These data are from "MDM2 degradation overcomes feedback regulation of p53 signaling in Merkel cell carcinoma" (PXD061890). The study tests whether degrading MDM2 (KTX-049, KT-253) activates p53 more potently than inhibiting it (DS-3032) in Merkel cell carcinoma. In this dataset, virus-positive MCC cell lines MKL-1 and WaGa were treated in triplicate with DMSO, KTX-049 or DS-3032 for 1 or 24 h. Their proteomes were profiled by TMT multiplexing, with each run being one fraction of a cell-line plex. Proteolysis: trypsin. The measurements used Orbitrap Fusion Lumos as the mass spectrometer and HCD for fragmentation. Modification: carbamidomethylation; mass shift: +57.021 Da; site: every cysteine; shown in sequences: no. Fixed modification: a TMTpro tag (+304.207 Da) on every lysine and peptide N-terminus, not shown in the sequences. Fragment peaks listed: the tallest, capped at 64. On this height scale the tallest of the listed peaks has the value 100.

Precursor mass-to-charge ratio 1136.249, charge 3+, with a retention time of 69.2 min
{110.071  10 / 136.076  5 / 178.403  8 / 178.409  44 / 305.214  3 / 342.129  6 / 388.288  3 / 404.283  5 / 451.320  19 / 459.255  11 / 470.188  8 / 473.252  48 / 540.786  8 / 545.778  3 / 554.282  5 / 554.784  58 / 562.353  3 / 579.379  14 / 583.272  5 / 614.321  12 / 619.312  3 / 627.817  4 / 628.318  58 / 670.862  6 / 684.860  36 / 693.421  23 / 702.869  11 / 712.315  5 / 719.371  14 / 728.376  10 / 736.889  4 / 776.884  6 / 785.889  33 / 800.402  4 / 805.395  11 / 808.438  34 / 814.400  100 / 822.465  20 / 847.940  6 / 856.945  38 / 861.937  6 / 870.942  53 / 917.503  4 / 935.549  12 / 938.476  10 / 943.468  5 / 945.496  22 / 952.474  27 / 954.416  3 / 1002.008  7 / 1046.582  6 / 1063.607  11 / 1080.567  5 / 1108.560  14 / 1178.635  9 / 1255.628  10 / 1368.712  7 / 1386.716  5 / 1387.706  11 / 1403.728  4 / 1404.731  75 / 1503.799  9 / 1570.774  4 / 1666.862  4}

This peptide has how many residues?
Residue count: 24.

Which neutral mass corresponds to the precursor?
Computed: 3405.725 Da. Method: (m/z − 1.00728) × 3.

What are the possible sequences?
VTSTDHYFLSDGLYVPEDQLENQK (99%)

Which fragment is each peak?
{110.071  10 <imm. H> / 136.076  5 <imm. Y> / 178.403  8 <n/a> / 178.409  44 <n/a> / 305.214  3 <whole tag> / 342.129  6 <PED internal> / 388.288  3 <n/a> / 404.283  5 <b1> / 451.320  19 <y1> / 459.255  11 <n/a> / 470.188  8 <PEDQ internal> / 473.252  48 <b6++> / 540.786  8 <n/a> / 545.778  3 <b7-H2O++> / 554.282  5 <n/a> / 554.784  58 <b7++> / 562.353  3 <y2-NH3> / 579.379  14 <y2> / 583.272  5 <PEDQL internal> / 614.321  12 <n/a> / 619.312  3 <b8-H2O++> / 627.817  4 <n/a> / 628.318  58 <b8++> / 670.862  6 <n/a> / 684.860  36 <b9++> / 693.421  23 <n/a> / 702.869  11 <y9++> / 712.315  5 <PEDQLE internal> / 719.371  14 <b10-H2O++> / 728.376  10 <b10++> / 736.889  4 <n/a> / 776.884  6 <b11-H2O++> / 785.889  33 <b11++> / 800.402  4 <n/a> / 805.395  11 <b12-H2O++> / 808.438  34 <b5> / 814.400  100 <b12++> / 822.465  20 <y4> / 847.940  6 <n/a> / 856.945  38 <n/a> / 861.937  6 <b13-H2O++> / 870.942  53 <b13++> / 917.503  4 <a6> / 935.549  12 <y5> / 938.476  10 <n/a> / 943.468  5 <b14-H2O++> / 945.496  22 <b6> / 952.474  27 <b14++> / 954.416  3 <n/a> / 1002.008  7 <b15++> / 1046.582  6 <y6-NH3> / 1063.607  11 <y6> / 1080.567  5 <a7> / 1108.560  14 <b7> / 1178.635  9 <y7> / 1255.628  10 <b8> / 1368.712  7 <b9> / 1386.716  5 <y9-H2O> / 1387.706  11 <y9-NH3> / 1403.728  4 <n/a> / 1404.731  75 <y9> / 1503.799  9 <y10> / 1570.774  4 <b11> / 1666.862  4 <y11>}

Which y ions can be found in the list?
y1, y2, y4, y5, y6, y7, y9, y10 and y11.

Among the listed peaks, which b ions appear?
b1, b5, b6, b7, b8, b9, b10, b11, b12, b13, b14 and b15.